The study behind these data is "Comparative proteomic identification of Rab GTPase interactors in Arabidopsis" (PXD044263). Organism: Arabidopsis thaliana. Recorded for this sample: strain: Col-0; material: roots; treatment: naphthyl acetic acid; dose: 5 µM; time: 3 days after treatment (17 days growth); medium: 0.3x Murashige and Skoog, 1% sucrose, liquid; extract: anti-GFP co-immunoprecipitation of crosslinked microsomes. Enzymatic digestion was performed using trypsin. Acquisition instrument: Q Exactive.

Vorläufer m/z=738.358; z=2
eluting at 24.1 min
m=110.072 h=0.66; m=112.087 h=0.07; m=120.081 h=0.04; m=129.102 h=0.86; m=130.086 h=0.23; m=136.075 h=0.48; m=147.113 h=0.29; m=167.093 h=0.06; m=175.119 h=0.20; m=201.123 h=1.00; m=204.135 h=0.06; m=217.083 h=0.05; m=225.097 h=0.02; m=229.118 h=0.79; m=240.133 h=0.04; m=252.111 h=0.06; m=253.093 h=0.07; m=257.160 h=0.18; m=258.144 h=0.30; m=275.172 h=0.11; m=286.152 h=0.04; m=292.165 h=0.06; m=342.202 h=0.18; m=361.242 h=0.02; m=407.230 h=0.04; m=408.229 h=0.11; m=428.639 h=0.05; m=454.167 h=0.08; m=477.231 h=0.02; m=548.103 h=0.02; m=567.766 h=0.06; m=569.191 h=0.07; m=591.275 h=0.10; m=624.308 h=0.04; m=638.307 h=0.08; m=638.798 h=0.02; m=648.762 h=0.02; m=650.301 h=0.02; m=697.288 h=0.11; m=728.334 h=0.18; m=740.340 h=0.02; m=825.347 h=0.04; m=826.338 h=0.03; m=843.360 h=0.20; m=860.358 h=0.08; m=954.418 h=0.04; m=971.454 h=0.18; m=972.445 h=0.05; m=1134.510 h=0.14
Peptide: DLLYKDHNSDQK [0.99]
Formula: C63H98N18O23 | Monoisotopic mass: 1474.7052 Da | Matched intensity: 83% | Bond coverage: 9 of 11 | Order not fixed by the main ion series: D1-L2, S9-D10
Fragment matches: H immonium 110.07; y1-H2O 129.10; y1-NH3 130.09; Y immonium 136.08; y1 147.11; a2 201.12; internal DH-CO 225.10; b2 229.12; internal HN 252.11; internal DH 253.09; y2-H2O 257.16; y2-NH3 258.14; y2 275.17; internal YK 292.17; b3 342.20; internal DHNS 454.17; y4 477.23; y9(2+) 567.77; y5 591.28; y10(2+) 624.31; y6 728.33; y7-H2O 825.35; y7-NH3 826.34; y7 843.36; y8 971.45; y9 1134.51